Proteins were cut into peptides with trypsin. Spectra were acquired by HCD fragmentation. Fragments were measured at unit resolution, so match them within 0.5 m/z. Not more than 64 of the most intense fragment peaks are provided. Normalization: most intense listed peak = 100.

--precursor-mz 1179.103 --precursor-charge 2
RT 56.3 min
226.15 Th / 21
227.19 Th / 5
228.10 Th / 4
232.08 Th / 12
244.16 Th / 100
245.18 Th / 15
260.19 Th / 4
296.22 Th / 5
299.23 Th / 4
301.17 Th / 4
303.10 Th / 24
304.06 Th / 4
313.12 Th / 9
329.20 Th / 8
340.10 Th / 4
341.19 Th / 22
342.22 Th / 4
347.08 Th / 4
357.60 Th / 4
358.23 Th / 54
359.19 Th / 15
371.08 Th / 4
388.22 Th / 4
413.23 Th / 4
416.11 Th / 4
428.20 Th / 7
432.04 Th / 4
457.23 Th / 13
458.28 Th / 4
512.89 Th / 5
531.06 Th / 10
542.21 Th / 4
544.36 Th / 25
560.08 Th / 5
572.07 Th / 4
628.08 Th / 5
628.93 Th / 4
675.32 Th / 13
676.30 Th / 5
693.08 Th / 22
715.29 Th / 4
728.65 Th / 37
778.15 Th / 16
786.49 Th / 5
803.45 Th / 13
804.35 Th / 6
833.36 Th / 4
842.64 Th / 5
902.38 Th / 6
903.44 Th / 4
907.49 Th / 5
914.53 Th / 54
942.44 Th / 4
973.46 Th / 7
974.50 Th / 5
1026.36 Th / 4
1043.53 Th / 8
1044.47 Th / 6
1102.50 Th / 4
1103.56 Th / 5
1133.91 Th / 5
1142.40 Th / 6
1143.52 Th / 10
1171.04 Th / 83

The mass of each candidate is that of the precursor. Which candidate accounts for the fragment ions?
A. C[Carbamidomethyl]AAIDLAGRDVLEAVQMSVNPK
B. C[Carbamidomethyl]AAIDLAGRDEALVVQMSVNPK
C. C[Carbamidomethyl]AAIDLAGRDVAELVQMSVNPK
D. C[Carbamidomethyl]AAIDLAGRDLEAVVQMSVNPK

C[Carbamidomethyl]AAIDLAGRDVLEAVQMSVNPK, choice A.

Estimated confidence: very strong
Interpreted peaks: 226.15 (y2-H2O), 232.08 (b2), 244.16 (y2), 303.10 (b3), 340.10 (y3-H2O), 341.19 (y3-NH3), 358.23 (y3), 359.19 (y3 iso1), 388.22 (a4), 416.11 (b4), 457.23 (y4), 458.28 (y4 iso1), 531.06 (b5), 544.36 (y5), 675.32 (y6), 676.30 (y6 iso1), 693.08 (b13++), 715.29 (b7), 728.65 (b14++), 778.15 (b15++), 803.45 (y7), 804.35 (y7 iso1), 902.38 (y8), 903.44 (y8 iso1), 973.46 (y9), 974.50 (y9 iso1), 1026.36 (b10-NH3), 1043.53 (b10), 1044.47 (b10 iso1), 1102.50 (y10), 1171.04 (precursor-NH3++)